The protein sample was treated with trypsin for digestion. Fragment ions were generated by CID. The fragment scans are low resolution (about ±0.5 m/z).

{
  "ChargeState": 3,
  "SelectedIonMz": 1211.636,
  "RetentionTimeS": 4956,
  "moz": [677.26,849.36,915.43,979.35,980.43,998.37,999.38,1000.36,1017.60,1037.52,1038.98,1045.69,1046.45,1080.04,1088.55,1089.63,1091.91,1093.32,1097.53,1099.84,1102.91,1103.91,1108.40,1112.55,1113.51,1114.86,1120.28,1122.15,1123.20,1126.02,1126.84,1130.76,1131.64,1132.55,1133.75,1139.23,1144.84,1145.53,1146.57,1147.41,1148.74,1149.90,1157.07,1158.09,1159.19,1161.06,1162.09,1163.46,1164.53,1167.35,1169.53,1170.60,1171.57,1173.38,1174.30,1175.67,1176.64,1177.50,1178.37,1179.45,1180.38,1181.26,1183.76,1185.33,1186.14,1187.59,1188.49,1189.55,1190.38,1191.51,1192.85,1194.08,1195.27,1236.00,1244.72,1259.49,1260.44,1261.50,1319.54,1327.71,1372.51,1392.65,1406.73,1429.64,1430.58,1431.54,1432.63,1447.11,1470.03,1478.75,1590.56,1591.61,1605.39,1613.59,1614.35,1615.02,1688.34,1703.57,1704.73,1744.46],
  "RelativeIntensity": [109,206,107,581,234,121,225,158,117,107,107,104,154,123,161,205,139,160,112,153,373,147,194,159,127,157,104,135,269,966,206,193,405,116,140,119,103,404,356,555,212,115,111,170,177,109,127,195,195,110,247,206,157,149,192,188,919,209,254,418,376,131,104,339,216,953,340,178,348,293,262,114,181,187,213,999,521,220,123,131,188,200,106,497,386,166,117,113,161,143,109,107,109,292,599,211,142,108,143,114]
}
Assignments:
- 677.26: y6
- 849.36: y8 +TA
- 1145.53: y11 +PAQ
- 1259.49: y12 +N
- 1372.51: y13 +I
- 1429.64: y14 +G
- 1327.71: y27(2+)
- 979.35: b8
- 1147.41: b10 +PA
- 1319.54: b12 +AT
- 1017.60: b19(2+)
- 1102.91: b21(2+) +GI
- 1187.59: b23(2+) +GI
- 1244.72: b24(2+) +N
- 1392.65: b27(2+) +PAQ
- 1478.75: b29(2+) +TA
- 980.43: b8 iso1
- 1146.57: y11 iso1
- 1260.44: y12 iso1
- 1430.58: y14 iso1
Peptide call: [Carbamidomethyl]-FAAEEFKVPAATSAIITNDGIGINPAQTAGNVFLK (unlikely, 15%); or FAAEEFK[Carbamidomethyl]VPAATSAIITNDGIGINPAQTAGNVFLK (unlikely, 10%); or FAAEE[Carbamidomethyl]FKVPAATSAIITNDGIGINPAQTAGNVFLK (unlikely, 5%); or FAAE[Carbamidomethyl]EFKVPAATSAIITNDGIGINPAQTAGNVFLK (unlikely, 5%)
The fragments leave the site open.
Neutral mass: 3631.886 Da